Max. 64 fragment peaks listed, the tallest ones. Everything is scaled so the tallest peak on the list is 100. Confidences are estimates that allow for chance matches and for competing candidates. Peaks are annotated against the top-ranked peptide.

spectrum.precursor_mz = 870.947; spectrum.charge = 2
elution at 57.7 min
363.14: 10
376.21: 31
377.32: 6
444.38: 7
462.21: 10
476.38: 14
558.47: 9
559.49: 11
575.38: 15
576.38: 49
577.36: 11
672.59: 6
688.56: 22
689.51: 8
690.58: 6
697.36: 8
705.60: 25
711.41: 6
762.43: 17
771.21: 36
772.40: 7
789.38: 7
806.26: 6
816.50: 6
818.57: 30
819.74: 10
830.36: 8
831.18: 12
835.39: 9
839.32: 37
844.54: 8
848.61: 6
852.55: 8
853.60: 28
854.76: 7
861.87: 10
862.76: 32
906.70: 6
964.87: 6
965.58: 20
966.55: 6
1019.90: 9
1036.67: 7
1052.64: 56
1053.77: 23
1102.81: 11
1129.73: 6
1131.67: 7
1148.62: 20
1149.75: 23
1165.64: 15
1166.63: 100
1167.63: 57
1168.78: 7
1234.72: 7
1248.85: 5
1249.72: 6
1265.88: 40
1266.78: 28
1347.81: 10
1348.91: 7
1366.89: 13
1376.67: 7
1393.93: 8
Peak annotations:
| m/z | ion |
|---|---|
| 376.21 | y3 |
| 576.38 | y5 |
| 705.60 | y6 |
| 818.57 | y7 |
| 965.58 | y8 |
| 1052.64 | y9 |
| 1166.63 | y10 |
| 1265.88 | y11 |
| 1393.93 | y12 |
| 697.36 | y12(2+) |
| 771.21 | y13(2+) |
| 476.38 | b4 |
| 575.38 | b5 |
| 1036.67 | b9 |
| 1165.64 | b10 |
| 559.49 | y5-NH3 |
| 1376.67 | y12-NH3 |
| 1234.72 | b11-H2O |
| 1347.81 | b12-H2O |
| 558.47 | y5-H2O or b5-NH3 |
| 688.56 | y12-H2O(2+) or y6-NH3 |
| 1148.62 | b10-NH3 or y10-H2O |
| 861.87 | p-H2O(2+) |
| 377.32 | y3 M+1 |
| 577.36 | y5 M+1 |
| 819.74 | y7 M+1 |
| 966.55 | y8 M+1 |
| 1053.77 | y9 M+1 |
| 1167.63 | y10 M+1 |
| 1266.78 | y11 M+1 |
| 1348.91 | b12-H2O M+1 |
Suggested sequence: ISFQVNSM[+15.9949]LESITQK - almost certain, 99%
Modifications: oxidation on M8 | Calculated mass: 1739.8764 Da | Backbone bonds with an ion: 10 of 14

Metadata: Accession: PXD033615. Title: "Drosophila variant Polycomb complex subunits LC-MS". Species sampled: Drosophila melanogaster. Affinity purification mass spectrometry of crosslinked Polycomb complex subunits from Drosophila embryo nuclei was used to identify alternative PRC2 forms and variant PRC1 complexes. Tagged bait proteins were purified with BioTAP-XL tandem affinity purification or a split-tag approach that requires two subunits to be tagged at once. Sample details: material: embryo nuclear extract; time: 12 to 24 h embryos; treatment: bait Ez and Jarid2 (split-tag); genotype: split-tag transgenic line; method: split-tag affinity purification. Cleavage enzyme: trypsin. Ions fragmented via CID. MS2 resolution: low (0.5 m/z tolerance).